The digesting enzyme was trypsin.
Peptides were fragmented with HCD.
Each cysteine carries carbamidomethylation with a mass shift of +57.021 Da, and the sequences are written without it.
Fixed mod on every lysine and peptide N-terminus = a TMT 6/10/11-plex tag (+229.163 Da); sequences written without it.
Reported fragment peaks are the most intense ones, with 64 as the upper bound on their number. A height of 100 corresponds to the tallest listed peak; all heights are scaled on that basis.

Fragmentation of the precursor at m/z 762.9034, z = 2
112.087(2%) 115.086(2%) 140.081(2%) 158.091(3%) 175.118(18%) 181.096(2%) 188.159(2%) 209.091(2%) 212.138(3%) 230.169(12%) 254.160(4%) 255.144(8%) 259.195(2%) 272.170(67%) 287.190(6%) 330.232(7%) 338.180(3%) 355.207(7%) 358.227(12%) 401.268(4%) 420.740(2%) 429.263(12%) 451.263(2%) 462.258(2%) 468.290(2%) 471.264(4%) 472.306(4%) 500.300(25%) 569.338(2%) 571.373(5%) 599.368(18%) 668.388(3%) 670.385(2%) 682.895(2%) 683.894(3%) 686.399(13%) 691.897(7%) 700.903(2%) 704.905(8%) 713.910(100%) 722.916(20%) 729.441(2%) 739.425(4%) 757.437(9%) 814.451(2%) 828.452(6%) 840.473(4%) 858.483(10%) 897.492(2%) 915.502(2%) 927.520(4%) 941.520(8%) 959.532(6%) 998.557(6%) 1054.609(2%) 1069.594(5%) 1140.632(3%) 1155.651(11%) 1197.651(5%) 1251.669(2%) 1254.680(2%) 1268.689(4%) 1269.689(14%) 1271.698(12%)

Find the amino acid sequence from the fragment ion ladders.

The uncharged mass of the precursor at m/z 762.9034 (2+) is 1523.792 Da.

From the N-terminus, the b series, with one proton (1.007) as its origin:
b1 287.190: +286.183 = G with the terminal +229.16
b2 358.227: +71.037 = A
b3 429.263: +71.036 = A
b4 500.300: +71.037 = A
b5 599.368: +99.068 = V
b6 686.399: +87.031 = S
b7 757.437: +71.038 = A
b8 858.483: +101.046 = T
b9 959.532: +101.049 = T
Last b ion to MH+ minus water: 547.26 = an unassigned stretch

From these steps alone: GAAAVSATT(547.26 Da).

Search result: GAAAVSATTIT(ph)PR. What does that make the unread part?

547.26 = IT(ph)PR (calculated 547.252)
Peptide mass: 1523.791 Da (calculated).

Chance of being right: 99%
What each peak is:
713.910 precursor-H3PO4++
272.170 y2
500.300 b4
599.368 b5
175.118 y1
686.399 b6
429.263 b3
230.169 tag ion
358.227 b2
1155.651 b11-H3PO4
858.483 b8
757.437 b7
941.520 b9-H2O
255.144 y2-NH3
330.232 a2
355.207 y3-H3PO4
287.190 b1
828.452 y8-H3PO4
998.557 y10-H3PO4
959.532 b9
1069.594 y11-H3PO4
571.373 a5
840.473 b8-H2O
739.425 b7-H2O
927.520 y9-H3PO4
401.268 a3
472.306 a4
254.160 y2-H2O
668.388 b6-H2O
1140.632 y12-H3PO4
158.091 y1-NH3
112.087 imm. R-NH3
468.290 y4-H3PO4
259.195 a1
569.338 y5-H3PO4
1054.609 b10-H2O
729.441 a7
670.385 y6-H3PO4